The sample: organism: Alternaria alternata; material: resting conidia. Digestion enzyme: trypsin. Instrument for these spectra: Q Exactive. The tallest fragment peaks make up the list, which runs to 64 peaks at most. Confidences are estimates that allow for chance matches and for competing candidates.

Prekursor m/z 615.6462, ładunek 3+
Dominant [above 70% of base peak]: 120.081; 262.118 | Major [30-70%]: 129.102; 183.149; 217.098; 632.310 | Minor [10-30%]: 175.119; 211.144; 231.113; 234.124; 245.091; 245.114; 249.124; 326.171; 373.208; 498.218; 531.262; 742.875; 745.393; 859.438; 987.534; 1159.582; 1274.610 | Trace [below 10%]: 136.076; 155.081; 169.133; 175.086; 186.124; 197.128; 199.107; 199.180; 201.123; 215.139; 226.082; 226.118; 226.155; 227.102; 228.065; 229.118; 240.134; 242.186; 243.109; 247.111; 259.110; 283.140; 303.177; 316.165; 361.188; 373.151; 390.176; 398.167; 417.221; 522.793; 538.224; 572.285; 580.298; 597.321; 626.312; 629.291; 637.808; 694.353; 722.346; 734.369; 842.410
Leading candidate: FNVPLDGDKNITNNQR
Match confidence: 99%
Chemical formula: C78H125N25O27
Theoretical neutral mass: 1843.9177 Da
Matched intensity: 66%
Cleavages seen: 13 of 15
Measured neutral mass: 1843.917 Da
Cleavage: one end was not made by the enzyme
Residues the ladder does not order: F1-N2, G7-D8
Ions assigned:
  175.119 y1
  303.177 y2
  417.221 y3
  531.262 y4
  632.310 y5
  745.393 y6
  859.438 y7
  987.534 y8
  1159.582 y10
  580.298 y10²⁺
  1274.610 y11
  637.808 y11²⁺
  694.353 y12²⁺
  742.875 y13²⁺
  262.118 b2
  361.188 b3
  842.410 y7-NH3
  629.291 y11-NH3²⁺
  734.369 y13-NH3²⁺
  245.091 b2-NH3
  234.124 a2
  169.133 internal-VP-CO
  183.149 internal-PL-CO
  197.128 internal-VP
  201.123 internal-LD-CO
  211.144 internal-PL
  215.139 internal-IT
  229.118 internal-LD
  243.109 internal-NQ
  326.171 internal-PLD
  498.218 internal-PLDGD
  626.312 internal-PLDGDK
  120.081 F immonium